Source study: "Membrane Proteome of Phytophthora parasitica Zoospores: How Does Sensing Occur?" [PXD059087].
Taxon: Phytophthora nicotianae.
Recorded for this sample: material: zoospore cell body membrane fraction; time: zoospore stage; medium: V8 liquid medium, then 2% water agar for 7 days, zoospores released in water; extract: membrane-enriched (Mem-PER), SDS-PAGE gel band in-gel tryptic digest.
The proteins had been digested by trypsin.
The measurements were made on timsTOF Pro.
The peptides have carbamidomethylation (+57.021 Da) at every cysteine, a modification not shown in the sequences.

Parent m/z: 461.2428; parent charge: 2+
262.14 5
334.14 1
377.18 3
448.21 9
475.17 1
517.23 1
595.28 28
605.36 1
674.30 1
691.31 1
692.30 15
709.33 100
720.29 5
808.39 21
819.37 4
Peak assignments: FAD internal = 334.14 | y3 = 377.18 | y4 = 448.21 | y5 = 595.28 | y6-18 = 691.31 | y6-17 = 692.30 | y6 = 709.33 | y7 = 808.39
Call: LVNFADSR
Confidence: confident
Mods: none; Calculated mass: 920.4716 Da; Precursor error: -0.6 ppm; Backbone bonds with an ion: 5 of 7; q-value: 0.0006; Observed mass: 920.471 Da